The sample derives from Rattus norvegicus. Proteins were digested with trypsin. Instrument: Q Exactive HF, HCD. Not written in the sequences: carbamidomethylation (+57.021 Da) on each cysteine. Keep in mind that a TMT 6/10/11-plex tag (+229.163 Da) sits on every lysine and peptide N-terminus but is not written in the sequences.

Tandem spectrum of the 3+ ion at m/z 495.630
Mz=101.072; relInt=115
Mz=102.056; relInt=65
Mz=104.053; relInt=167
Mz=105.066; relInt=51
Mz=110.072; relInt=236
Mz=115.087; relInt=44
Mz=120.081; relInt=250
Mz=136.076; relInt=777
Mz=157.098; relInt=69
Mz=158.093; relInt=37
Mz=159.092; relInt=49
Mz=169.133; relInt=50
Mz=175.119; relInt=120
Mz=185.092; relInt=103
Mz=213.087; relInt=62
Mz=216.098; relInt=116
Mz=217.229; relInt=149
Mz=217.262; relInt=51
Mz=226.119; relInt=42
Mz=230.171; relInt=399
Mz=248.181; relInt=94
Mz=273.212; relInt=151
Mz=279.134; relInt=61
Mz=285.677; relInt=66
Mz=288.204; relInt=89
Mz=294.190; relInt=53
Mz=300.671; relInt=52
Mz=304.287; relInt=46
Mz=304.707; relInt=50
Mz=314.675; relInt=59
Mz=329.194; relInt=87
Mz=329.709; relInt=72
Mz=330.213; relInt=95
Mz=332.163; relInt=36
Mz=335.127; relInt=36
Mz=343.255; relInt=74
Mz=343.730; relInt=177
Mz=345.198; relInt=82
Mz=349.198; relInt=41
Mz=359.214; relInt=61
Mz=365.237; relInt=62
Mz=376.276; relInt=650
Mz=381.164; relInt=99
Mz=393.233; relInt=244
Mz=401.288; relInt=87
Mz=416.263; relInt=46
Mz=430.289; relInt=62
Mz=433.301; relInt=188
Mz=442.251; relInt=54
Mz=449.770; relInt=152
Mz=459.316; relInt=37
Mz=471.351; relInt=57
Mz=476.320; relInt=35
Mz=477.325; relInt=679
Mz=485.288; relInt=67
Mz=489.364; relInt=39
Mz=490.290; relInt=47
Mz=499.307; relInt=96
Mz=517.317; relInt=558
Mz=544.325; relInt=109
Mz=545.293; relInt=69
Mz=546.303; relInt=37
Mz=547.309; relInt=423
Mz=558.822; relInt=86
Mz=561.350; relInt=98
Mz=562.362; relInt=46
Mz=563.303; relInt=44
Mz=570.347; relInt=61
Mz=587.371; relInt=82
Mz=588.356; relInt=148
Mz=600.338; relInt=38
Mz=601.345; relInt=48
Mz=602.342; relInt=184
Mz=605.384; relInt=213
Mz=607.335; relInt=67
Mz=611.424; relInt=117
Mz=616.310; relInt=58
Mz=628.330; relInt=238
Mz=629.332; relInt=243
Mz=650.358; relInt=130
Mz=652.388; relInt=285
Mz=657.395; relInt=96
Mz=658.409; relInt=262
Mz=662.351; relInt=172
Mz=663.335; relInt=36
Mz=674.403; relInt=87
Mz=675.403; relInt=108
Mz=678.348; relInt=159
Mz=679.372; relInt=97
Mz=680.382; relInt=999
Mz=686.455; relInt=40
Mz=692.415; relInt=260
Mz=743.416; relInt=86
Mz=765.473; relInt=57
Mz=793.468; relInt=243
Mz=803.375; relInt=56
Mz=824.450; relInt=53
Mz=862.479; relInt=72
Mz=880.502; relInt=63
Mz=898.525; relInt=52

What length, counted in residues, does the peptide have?
Residues: 9.

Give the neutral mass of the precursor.
1483.868 Da; that is (m/z − 1.00728) times 3.

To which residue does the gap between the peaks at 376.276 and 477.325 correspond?
The peaks are 101.049 apart, matching threonine (T) with residue mass 101.048.

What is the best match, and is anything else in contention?
#1 LSSYLSQTK 0.99

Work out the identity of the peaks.
| m/z | ion |
|---|---|
| 680.382 | b4 |
| 136.076 | imm(Y) |
| 477.325 | y2 |
| 376.276 | y1 |
| 517.317 | b3 |
| 230.171 | intact tag |
| 652.388 | a4 |
| 692.415 | y4 |
| 793.468 | b5 |
| 605.384 | y3 |
| 588.356 | y3-NH3 |
| 101.072 | imm(Q) |
| 499.307 | b3-H2O |
| 674.403 | y4-H2O |
| 587.371 | y3-H2O |
| 343.255 | b1 |
| 862.479 | b6-H2O |
| 880.502 | b6 |
| 430.289 | b2 |
| 765.473 | a5 |
| 294.190 | y3-H2O++ |
| 563.303 | y8-NH3++ |
| 459.316 | y2-H2O |
Probably mixed in: YPGMPSFAPDKPGR (4+), giving y1 175.119, y3 329.194, b2 490.290, b3 547.309, b4 678.348, y4 686.455